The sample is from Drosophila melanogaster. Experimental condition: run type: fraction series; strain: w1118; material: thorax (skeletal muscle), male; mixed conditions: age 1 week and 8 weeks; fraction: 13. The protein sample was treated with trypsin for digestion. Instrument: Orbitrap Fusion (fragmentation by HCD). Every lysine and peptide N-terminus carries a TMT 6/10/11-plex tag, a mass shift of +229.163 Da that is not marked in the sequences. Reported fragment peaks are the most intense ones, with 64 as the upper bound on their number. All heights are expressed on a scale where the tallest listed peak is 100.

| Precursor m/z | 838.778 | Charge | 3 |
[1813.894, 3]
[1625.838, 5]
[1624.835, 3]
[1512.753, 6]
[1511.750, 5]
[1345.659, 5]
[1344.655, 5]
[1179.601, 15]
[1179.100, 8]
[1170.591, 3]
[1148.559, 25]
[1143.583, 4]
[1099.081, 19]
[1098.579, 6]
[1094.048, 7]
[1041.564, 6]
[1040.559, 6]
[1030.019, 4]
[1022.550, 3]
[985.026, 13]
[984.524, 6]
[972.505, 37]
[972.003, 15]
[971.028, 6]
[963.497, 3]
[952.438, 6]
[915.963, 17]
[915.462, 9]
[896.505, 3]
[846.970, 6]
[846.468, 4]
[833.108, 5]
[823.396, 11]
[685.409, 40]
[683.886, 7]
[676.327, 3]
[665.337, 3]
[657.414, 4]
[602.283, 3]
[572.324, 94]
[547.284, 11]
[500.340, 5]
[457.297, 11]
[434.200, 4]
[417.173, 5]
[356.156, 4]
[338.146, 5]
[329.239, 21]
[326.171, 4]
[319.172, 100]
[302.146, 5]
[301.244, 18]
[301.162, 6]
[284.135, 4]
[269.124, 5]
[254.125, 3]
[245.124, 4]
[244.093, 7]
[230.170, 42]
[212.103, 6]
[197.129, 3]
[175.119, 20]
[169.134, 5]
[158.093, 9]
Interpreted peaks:
175.12: y1
319.17: y3
434.20: y4
547.28: y5
676.33: y6
823.40: y7
952.44: y8
1148.56: y10
915.46: y17^2
972.00: y18^2
329.24: b1
457.30: b2
572.32: b3
685.41: b4
896.51: b6
1040.56: b8
683.89: b11^2
846.47: b14^2
984.52: b16^2
1098.58: b18^2
158.09: y1-17
245.12: y2-17
301.16: y3-18
302.15: y3-17
417.17: y4-17
1344.66: y12-17
963.50: y18-17^2
1022.55: b8-18
301.24: a1
657.41: a4
833.11: prec-17^3
169.13: internal PV-28
197.13: internal PV
212.10: internal PN
244.09: internal QD
269.12: internal PNG
326.17: internal DIP
356.16: internal PNGS
602.28: internal PVEFE
230.17: cleaved tag
846.97: b14^2 13C
915.96: y17^2 13C
985.03: b16^2 13C
1041.56: b8 13C
1345.66: y12-17 13C
ID: VQDIPNGSIGRPVEFEIDGSR
Match confidence: 99%
Theoretical neutral mass: 2513.3077 Da
Organism: Drosophila melanogaster
Measured neutral mass: 2513.312 Da
Order not shown by the fragments: P5-N6, G7-S8, I9-R11, P12-V13, G19-S20